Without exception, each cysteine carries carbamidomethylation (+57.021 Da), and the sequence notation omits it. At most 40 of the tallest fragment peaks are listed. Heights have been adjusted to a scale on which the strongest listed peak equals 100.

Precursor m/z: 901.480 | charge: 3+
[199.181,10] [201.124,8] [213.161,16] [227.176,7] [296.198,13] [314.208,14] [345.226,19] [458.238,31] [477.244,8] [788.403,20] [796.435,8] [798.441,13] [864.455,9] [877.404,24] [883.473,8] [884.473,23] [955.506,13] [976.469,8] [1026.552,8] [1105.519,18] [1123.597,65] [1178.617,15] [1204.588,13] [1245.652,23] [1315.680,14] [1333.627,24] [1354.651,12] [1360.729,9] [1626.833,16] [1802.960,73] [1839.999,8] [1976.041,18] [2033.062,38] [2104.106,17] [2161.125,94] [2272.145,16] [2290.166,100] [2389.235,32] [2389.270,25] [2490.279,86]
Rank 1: LVTVEGAGHLVHEERPLEYLDAVR, probable, 90%
Modified residues: none
Chemical formula: C120H192N34O37
Calculated mass: 2701.4188 Da
Explained intensity: 54%
Bonds covered: 11 of 23
From protein: Tropinesterase (SRIMR7_35415, A0ABY3ZBA0)
Precursor neutral mass: 2701.418 Da
Residues whose order the peaks leave open: L1-V2, L10-V11, H12-E13, E14-D21, A22-R24
Fragment assignments: 2290.17 y20, 2161.13 y19, 2490.28 y22, 2033.06 y17, 2389.24 y21, 1245.65 y22++, 345.23 y3, 1976.04 y16, 2104.11 y18, 213.16 b2, 1626.83 y13, 2272.15 y20-H2O, 314.21 b3, 296.20 b3-H2O, 864.46 b9, 1360.73 y11, 201.12 int. VT

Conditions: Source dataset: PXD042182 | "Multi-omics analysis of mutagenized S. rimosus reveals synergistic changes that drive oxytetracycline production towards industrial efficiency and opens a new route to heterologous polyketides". This one is from Streptomyces rimosus subsp. rimosus. Recorded for this sample: material: cells. Proteins were proteolysed with trypsin. The measurements were made on Q Exactive HF. The software merged each recognised isotope cluster into one peak at charge 1.